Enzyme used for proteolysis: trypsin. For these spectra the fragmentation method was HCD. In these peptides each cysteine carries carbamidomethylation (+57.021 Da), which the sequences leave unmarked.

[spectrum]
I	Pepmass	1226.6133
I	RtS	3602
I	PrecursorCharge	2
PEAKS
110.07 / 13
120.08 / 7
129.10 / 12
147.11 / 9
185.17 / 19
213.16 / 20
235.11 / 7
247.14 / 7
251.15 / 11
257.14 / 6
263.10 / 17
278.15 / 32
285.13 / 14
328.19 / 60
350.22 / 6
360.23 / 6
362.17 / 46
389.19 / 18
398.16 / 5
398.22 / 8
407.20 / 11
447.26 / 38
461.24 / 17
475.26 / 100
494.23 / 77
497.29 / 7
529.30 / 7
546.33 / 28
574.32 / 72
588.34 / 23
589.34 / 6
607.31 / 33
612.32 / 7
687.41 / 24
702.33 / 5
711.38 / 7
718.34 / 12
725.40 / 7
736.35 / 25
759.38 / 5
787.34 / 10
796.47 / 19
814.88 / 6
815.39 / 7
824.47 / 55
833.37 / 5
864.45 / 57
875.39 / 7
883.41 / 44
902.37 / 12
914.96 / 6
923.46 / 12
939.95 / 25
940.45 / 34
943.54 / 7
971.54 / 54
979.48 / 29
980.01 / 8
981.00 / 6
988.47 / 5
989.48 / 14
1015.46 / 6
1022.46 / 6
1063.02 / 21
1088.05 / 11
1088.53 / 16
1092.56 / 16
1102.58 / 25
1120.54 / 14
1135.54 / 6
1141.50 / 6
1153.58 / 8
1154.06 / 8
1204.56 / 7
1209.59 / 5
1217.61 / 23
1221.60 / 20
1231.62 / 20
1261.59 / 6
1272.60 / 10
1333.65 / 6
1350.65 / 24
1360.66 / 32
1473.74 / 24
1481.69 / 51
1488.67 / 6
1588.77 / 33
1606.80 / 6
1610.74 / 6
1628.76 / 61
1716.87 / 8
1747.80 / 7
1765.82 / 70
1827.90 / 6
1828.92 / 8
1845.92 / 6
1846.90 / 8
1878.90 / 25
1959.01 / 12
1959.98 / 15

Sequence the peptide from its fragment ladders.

At charge 2+, a precursor m/z of 1226.6133 gives a neutral mass of 2451.212 Da.

y series, reading in from the C-terminus, initial value water plus a proton (19.018):
y1 147.11: +128.09 = K
y2 278.15: +131.04 = M
y3 407.20: +129.05 = E
y4 494.23: +87.03 = S
y5 607.31: +113.08 = L/I
y6 736.35: +129.04 = E
y7 864.45: +128.10 = K
y8 979.48: +115.03 = D
y9 1092.56: +113.08 = L/I
y10 1221.60: +129.04 = E
y11 1350.65: +129.05 = E
y12 1481.69: +131.04 = M
y13 1628.76: +147.07 = F
y14 1765.82: +137.06 = H
y15 1878.90: +113.08 = L/I
Between the last y ion and the whole peptide (MH+): 573.32 = an open gap

b ladder from the N-terminus, baseline proton = 1.007:
b2 213.16: +212.15 = a gap that fits L/I + V (order open)
b3 328.19: +115.03 = D
b4 475.26: +147.07 = F
b5 574.32: +99.06 = V
b6 687.41: +113.09 = L/I
b7 824.47: +137.06 = H
b8 971.54: +147.07 = F
b9 1102.58: +131.04 = M
b10 1231.62: +129.04 = E
b11 1360.66: +129.04 = E
b12 1473.74: +113.08 = L/I
b13 1588.77: +115.03 = D
b14 1716.87: +128.10 = K
b15 1845.92: +129.05 = E
b16 1959.01: +113.09 = L/I

The steps fix {212.15}DFVLHFMEELDKELSEMK, where a mass stands for residues that they leave open. Read L as L or I.

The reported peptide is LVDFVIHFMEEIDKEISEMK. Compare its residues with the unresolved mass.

212.15 Da is LV, whose residues add up to 212.152.
The peptide's calculated mass is 2451.207 Da.

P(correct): 0.99
Ions assigned: b4 = 475.26; y4 = 494.23; b5 = 574.32; y14 = 1765.82; y13 = 1628.76; b3 = 328.19; y7 = 864.45; b7 = 824.47; b8 = 971.54; y12 = 1481.69; internal-VDF = 362.17; y14++ = 883.41; a4 = 447.26; y15++ isotope = 940.45; y5 = 607.31; b13 = 1588.77; y2 = 278.15; b11 = 1360.66; y8 = 979.48; a5 = 546.33; y15++ = 939.95; b9 = 1102.58; y6 = 736.35; y15 = 1878.90; b6 = 687.41; y11 = 1350.65; b12 = 1473.74; parent-H2O++ = 1217.61; y17++ = 1063.02; b10 = 1231.62; b2 = 213.16; y10 = 1221.60; a2 = 185.17; a7 = 796.47; y3-H2O = 389.19; internal-VDFV = 461.24; internal-DF = 263.10; y9 = 1092.56; y18++ = 1120.54; internal-HF = 285.13; y16++ = 989.48; imm(H) = 110.07; y1-H2O = 129.10; b15++ = 923.46; y6-H2O = 718.34; b16 = 1959.01; internal-IH = 251.15; y3 = 407.20; b18++ = 1088.05; y1 = 147.11; internal-IHF = 398.22; b16++ = 980.01; b14 = 1716.87; b15-H2O isotope = 1828.92; internal-DF-CO = 235.11; internal-FVIH = 497.29; y14-H2O = 1747.80; imm(F) = 120.08; a8 = 943.54; internal-FV = 247.14; internal-VIH = 350.22; internal-HF-CO = 257.14; y13++ = 814.88; y13-H2O = 1610.74; b15 = 1845.92; b15-H2O = 1827.90; internal-FVI = 360.23